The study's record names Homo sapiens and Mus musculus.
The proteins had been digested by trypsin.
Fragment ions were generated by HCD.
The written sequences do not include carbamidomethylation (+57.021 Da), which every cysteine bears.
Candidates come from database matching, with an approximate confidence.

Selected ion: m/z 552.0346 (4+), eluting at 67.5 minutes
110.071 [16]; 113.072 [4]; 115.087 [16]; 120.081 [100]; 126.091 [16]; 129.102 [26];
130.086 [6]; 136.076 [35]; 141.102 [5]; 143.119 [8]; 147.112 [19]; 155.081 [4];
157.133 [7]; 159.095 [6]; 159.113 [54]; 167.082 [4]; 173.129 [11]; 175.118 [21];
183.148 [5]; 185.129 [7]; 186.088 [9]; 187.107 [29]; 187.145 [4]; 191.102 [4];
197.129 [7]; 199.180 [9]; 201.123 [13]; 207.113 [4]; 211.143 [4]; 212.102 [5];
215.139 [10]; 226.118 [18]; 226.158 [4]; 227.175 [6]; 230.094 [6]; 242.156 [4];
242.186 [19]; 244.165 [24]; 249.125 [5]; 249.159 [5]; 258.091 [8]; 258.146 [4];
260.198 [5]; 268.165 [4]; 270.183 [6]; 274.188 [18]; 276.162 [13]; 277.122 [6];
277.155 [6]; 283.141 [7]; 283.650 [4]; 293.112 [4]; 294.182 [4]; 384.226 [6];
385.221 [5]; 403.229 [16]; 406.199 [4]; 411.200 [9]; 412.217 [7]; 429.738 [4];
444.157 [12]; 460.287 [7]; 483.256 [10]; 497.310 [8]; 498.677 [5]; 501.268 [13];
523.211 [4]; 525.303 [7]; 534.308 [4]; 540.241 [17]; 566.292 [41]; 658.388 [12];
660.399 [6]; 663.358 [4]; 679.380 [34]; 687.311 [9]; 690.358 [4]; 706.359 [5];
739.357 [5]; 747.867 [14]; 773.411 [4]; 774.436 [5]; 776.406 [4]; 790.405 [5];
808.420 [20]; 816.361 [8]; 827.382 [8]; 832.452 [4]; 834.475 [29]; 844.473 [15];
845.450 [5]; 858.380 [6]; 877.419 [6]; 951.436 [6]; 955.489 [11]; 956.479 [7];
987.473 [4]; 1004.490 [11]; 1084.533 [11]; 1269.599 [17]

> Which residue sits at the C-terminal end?
Arginine (R).

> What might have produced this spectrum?
1. SVLSGGPLPQGQEFELYEVR: 99%

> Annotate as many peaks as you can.
175.118 y1, 274.188 y2, 403.229 y3, 566.292 y4, 283.650 y4(2+), 679.380 y5, 808.420 y6, 955.489 y7, 1084.533 y8, 1269.599 y10, 747.867 y12(2+), 187.107 b2, 501.268 b6, 385.221 y3-H2O, 790.405 y6-H2O, 739.357 y12-NH3(2+), 483.256 b6-H2O, 159.113 a2, 155.081 int. GP, 173.129 int. LS-CO, 183.148 int. PL-CO, 186.088 int. QG, 201.123 int. LS, 211.143 int. PL, 212.102 int. GGP, 226.118 int. PQ, 249.159 int. LY-CO, 258.146 int. LSG, 268.165 int. GPL, 277.155 int. LY, 283.141 int. PQG, 293.112 int. YE, 406.199 int. ELY, 411.200 int. PQGQ, 540.241 int. PQGQE, 687.311 int. PQGQEF, 120.081 immonium F, 136.076 immonium Y

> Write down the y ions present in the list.
y1, y2, y3, y4, y5, y6, y7, y8, y10 and y12.

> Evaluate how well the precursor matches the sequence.
Since the calculated m/z is 552.0351, the error works out to -0.9 ppm.